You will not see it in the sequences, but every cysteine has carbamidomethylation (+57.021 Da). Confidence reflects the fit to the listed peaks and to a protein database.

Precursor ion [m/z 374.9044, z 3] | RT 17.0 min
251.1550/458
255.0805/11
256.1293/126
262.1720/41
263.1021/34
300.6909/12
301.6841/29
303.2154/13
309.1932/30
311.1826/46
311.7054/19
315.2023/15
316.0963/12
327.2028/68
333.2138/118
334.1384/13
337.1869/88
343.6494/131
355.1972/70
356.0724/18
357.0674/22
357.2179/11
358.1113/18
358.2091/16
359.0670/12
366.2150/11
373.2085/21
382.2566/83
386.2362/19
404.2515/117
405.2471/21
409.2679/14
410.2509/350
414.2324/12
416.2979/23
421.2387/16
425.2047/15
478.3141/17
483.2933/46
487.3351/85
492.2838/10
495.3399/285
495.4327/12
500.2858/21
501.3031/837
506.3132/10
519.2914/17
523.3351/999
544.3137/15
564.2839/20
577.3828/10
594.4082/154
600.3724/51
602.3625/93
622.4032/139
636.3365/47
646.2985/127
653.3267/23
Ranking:
* RPGVLVPASVK | 99%
Theoretical neutral mass: 1121.6921 Da | Error: -0.6 ppm | From protein: Stringent starvation protein B (MXAN_2058, Q1DAN6) | Location: 30-40
Interpreted peaks:
ion	m/z
y5^2+	251.16
internal-PAS	256.13
b5^2+	262.17
y6^2+	300.69
b3	311.18
b6^2+	311.71
y3-H2O	315.20
y3	333.21
internal-VPAS	355.20
a4	382.26
y4-H2O	386.24
y4	404.25
b4	410.25
y5-H2O	483.29
a5	495.34
y5	501.30
b5-NH3	506.31
b5	523.34
a6	594.41
y6	600.37
b6	622.40

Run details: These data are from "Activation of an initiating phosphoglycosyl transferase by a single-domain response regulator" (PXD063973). The sample material stems from Myxococcus xanthus DK 1622. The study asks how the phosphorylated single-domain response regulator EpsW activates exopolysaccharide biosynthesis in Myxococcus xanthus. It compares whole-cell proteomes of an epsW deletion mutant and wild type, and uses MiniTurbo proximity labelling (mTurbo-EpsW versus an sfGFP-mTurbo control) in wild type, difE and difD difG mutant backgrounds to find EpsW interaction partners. Conditions of this sample: strain: DK1622 background; material: cells. Proteolytic enzyme: trypsin. Note that the data were acquired on Orbitrap Exploris 480 with HCD fragmentation.